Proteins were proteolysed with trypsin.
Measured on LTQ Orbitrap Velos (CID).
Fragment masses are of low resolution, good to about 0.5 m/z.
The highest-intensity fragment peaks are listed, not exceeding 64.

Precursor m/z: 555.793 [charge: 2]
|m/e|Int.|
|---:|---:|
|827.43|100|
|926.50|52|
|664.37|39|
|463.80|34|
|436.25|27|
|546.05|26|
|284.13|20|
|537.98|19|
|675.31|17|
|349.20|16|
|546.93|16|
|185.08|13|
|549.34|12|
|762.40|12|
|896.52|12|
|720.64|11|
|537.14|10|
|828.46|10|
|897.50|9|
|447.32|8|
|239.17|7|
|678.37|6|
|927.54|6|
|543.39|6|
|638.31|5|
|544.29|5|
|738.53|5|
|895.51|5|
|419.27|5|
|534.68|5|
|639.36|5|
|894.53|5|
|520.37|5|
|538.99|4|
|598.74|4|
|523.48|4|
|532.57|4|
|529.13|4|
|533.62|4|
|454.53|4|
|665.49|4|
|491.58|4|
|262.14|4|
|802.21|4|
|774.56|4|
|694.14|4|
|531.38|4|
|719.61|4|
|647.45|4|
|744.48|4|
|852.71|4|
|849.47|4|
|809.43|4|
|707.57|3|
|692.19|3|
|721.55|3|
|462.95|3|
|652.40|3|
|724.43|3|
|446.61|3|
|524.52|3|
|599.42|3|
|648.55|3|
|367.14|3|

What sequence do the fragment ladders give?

The 2+ precursor at m/z 555.793 corresponds to a neutral mass of 1109.571 Da.

y series (read from the C-terminus; start 19.018, water plus a proton):
y2 262.14: +243.12 = a gap consistent with D + K/Q, or E + N, or G + W, or R + S
y3 349.20: +87.06 = S
y4 436.25: +87.05 = S
y5 549.34: +113.09 = L/I
y6 664.37: +115.03 = D
y7 827.43: +163.06 = Y
y8 926.50: +99.07 = V
MH+ minus the last y ion: 184.08 = a gap consistent with A + L/I, or P + S

Start at 1.007 (a proton) and follow the b series from the N-terminus:
b2 185.08: +184.07 = a gap consistent with A + L/I, or P + S
b3 284.13: +99.05 = V
b4 447.32: +163.19 = Y
b6 675.31: +227.99 = a gap consistent with D + L/I, or E + V, or M + P, or N + N
b7 762.40: +87.09 = S
b8 849.47: +87.07 = S
Taking water and the last b ion from MH+ leaves 243.10 = a gap consistent with D + K/Q, or E + N, or G + W, or R + S

These steps get as far as [gap 184.07]VYDLSS[gap 243.12], leaving the gaps open. Any L could be I.

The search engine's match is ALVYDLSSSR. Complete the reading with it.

Gap 184.07 -> AL (184.121)
Gap 243.12 -> SR (243.133)
Its calculated mass is 1109.572 Da, and the precursor gives 1109.571.

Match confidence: firm, 99%
Identified fragments: 185.08 -> b2; 262.14 -> y2; 284.13 -> b3; 349.20 -> y3; 436.25 -> y4; 447.32 -> b4; 463.80 -> y8++; 531.38 -> y5-H2O; 549.34 -> y5; 664.37 -> y6; 665.49 -> y6 M+1; 675.31 -> b6; 744.48 -> b7-H2O; 762.40 -> b7; 809.43 -> y7-H2O; 827.43 -> y7; 828.46 -> y7 M+1; 849.47 -> b8; 926.50 -> y8; 927.54 -> y8 M+1